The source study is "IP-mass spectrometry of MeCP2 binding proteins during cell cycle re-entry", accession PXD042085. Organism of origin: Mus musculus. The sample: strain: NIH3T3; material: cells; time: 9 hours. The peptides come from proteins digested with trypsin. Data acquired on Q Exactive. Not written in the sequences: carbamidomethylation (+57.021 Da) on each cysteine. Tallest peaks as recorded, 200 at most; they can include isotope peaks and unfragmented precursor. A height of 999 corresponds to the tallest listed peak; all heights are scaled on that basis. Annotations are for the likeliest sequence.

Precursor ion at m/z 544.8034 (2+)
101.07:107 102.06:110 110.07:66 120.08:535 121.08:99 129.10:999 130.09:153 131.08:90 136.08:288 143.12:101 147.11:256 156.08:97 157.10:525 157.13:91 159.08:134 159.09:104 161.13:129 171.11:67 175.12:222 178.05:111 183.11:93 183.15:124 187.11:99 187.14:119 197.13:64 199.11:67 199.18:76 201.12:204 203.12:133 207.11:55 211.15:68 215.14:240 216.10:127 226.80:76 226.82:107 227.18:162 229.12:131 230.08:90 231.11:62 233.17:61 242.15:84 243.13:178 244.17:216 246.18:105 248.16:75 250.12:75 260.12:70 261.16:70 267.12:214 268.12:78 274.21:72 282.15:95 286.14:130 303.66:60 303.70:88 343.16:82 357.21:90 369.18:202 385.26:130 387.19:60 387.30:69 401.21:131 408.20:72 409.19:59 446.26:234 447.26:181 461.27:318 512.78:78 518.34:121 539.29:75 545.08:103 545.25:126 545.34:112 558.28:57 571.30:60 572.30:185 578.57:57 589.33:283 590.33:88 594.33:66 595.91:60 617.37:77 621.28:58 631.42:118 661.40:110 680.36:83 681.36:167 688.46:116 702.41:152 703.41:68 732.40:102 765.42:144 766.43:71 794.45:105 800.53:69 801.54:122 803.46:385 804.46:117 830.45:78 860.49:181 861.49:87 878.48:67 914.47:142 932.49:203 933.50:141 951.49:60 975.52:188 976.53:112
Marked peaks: 147.11 -> y1 +K | 246.18 -> y2 +V | 461.27 -> y4 +SQ | 589.33 -> y5 +Q | 702.41 -> y6 +L | 803.46 -> y7 +T | 932.49 -> y8 +E | 157.10 -> b1 +[Carbamyl]-L | 286.14 -> b2 +E | 387.19 -> b3 +T | 130.09 -> y1-NH3 | 357.21 -> y3-NH3 | 572.30 -> y5-NH3 | 369.18 -> b3-H2O | 129.10 -> a1 | 101.07 -> Q immonium | 102.06 -> E immonium | 703.41 -> y6 isotope | 804.46 -> y7 isotope | 933.50 -> y8 isotope
Matches: {"[Carbamyl]-LETLQSQVK": 0.85, "another sequence or form": 0.15}
PTMs: carbamylation on the N-terminus
Molecular formula: C46H81N13O17
Calculated monoisotopic mass: 1087.5873 Da
Share of listed intensity explained: 32%
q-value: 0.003
Taxon: Mus musculus
Order not shown by the fragments: S6-Q7